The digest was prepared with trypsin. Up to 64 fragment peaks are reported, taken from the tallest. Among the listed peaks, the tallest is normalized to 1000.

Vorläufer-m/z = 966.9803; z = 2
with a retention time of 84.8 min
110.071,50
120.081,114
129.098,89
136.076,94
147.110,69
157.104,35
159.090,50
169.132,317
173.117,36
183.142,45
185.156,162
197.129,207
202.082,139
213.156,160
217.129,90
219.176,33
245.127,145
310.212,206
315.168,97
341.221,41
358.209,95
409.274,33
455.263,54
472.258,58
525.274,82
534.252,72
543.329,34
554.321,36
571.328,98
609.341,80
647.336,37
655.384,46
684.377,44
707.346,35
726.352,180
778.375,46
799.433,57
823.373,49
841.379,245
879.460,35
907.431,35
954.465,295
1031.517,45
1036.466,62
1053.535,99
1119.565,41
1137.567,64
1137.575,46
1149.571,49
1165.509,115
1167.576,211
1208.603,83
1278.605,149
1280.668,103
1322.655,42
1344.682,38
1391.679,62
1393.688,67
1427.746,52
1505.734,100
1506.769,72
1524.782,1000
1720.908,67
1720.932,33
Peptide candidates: {"SNILNLIEEEMLSANDK": 0.99}
Monoisotopic mass: 1931.9510 Da; Matched intensity: 18%; Cleavages seen: 12 of 16; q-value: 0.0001; Observed mass: 1931.946 Da; Order not fixed by the main ion series: S1-N2, S13-D16
Interpreted peaks:
y1 147.110
b2 202.082
b3 315.168
b5-17 525.274
y5 534.252
y6 647.336
b6 655.384
y7 778.375
y8 907.431
y9 1036.466
b10-18 1137.575
y10 1165.509
y11 1278.605
y12 1391.679
y13 1505.734